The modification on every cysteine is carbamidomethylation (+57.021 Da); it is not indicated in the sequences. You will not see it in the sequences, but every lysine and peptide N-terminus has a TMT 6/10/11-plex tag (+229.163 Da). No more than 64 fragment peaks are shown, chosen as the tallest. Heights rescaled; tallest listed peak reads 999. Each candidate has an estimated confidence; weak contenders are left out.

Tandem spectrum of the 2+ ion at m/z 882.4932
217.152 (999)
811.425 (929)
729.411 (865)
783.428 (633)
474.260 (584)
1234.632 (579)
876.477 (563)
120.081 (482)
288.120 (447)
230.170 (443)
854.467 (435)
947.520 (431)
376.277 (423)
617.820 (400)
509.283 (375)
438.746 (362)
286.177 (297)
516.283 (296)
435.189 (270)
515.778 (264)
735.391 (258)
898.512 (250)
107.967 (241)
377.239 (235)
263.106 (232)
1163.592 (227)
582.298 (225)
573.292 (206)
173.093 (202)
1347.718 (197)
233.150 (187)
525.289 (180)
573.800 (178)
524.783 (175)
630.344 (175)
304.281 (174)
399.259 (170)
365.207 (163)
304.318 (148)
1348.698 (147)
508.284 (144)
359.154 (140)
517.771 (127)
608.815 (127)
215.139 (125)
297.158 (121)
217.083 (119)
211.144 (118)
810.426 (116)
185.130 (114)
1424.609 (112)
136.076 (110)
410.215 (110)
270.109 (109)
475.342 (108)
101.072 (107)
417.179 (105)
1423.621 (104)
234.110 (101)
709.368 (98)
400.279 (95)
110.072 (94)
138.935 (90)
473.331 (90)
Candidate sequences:
#1 TQGNVFATDAILATL [99%]
Molecular formula: C76[13C]4H131N18[15N]O25 | Monoisotopic mass: 1762.9668 Da | Matched intensity: 35% | Specificity: one end was not made by the enzyme | Residues whose order the peaks leave open: T1-N4, T8-D9, L12-A13, T14-L15
Peak identities: 729.411 is b5, 1234.632 is b10, 876.477 is b6, 120.081 is imm(F), 288.120 is internal-ATD, 230.170 is whole tag, 947.520 is b7, 286.177 is y3-H2O, 435.189 is internal-FATD, 1163.592 is b9, 1347.718 is b11, 233.150 is y2, 630.344 is b4, 399.259 is y4-H2O, 359.154 is internal-ATDA, 215.139 is y2-H2O, 270.109 is internal-ATD-H2O, 101.072 is imm(Q)

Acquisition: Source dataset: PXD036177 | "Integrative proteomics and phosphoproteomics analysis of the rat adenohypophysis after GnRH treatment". Organism: Rattus norvegicus. Experimental condition: material: adenohypophysis; multiplexed conditions: negative control and GnRH (gonadorelin) treated. The digesting enzyme was trypsin. Instrument and fragmentation method: Q Exactive HF, HCD.